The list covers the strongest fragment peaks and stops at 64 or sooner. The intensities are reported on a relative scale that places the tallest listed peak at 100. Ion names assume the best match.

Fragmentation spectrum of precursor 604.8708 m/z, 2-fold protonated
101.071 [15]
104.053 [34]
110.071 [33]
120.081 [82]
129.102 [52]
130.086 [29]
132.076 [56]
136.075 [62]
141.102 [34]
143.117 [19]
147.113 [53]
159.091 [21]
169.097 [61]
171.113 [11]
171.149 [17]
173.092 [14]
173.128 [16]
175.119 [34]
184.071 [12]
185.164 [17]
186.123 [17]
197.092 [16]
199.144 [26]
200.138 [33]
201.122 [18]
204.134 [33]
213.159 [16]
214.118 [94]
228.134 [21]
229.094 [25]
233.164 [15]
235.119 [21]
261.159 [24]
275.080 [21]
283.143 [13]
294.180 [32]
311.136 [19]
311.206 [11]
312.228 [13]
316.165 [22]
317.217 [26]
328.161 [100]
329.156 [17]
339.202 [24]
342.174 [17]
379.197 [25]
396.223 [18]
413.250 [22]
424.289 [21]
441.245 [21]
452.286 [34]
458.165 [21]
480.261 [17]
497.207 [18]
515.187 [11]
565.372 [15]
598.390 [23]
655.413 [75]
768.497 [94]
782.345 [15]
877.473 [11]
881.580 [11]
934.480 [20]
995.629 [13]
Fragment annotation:
147.113	y1 +K
204.134	y2 +G
317.217	y3 +I
598.390	y6 +PAL
655.413	y7 +G
768.497	y8 +I
881.580	y9 +I
995.629	y10 +N
214.118	b2 +VN
328.161	b3 +N
441.245	b4 +I
129.102	y1-18
130.086	y1-17
197.092	b2-17
311.136	b3-17
186.123	a2
413.250	a4
339.202	int(IGPA)
342.174	int(NNI)
452.286	int(PALIG)
Top hit: VNNIIGPALIGK (0.99)
PTMs: none
Chemical formula: C55H97N15O15
Theoretical neutral mass: 1207.7289 Da
Mass error: -1.5 ppm
Matched intensity: 42%
Cleavages seen: 8 of 11
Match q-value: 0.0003
Measured neutral mass: 1207.727 Da
Termini: one end was not made by the enzyme

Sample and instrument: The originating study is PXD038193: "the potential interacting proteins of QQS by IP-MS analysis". Species sampled: Arabidopsis thaliana. Sample conditions: material: anthers; time: flower stage 12-15; genotype: wild type; extract: anti-FLAG immunoprecipitation. The proteins had been digested by trypsin. Spectra were acquired by HCD fragmentation; the instrument was LTQ.